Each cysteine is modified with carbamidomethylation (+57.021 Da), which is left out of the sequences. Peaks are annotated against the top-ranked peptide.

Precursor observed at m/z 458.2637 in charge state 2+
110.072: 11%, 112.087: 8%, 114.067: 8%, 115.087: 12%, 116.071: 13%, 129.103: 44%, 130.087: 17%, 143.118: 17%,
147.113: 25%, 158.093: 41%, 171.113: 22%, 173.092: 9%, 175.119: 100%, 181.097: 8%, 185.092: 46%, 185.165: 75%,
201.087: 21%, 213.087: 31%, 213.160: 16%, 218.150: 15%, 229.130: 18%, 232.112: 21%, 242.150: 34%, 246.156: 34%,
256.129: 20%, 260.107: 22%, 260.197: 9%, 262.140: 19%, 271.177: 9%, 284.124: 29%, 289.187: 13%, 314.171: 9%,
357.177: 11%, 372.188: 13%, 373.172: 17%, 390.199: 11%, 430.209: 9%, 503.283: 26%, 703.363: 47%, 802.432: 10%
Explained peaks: 147.113 [y1 +K], 262.140 [y2 +D], 390.199 [y3 +Q], 503.283 [y4 +L], 703.363 [y6 +AE], 802.432 [y7 +V], 213.160 [b2 +IV], 129.103 [y1-H2O], 130.087 [y1-NH3], 372.188 [y3-H2O], 373.172 [y3-NH3], 185.165 [a2], 314.171 [int AEL], 357.177 [int LQD]
Possible identities:
* IVAELQDK - 0.99
Calculated mass: 914.5073 Da; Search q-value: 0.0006

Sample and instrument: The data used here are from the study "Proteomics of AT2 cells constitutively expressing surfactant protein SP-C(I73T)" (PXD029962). Species sampled: Mus musculus. Proteomic comparison of isolated lung alveolar type 2 cells from postnatal day 21 mice. Mice carry the surfactant protein C I73T knock-in mutation, with or without AT2-specific Emc3 deletion, and are compared with controls. The aim is to see how Emc3 loss changes the proteome altered by the mutation. Peptides were generated by digestion with trypsin. Fragmentation by HCD; spectra measured on Q Exactive HF.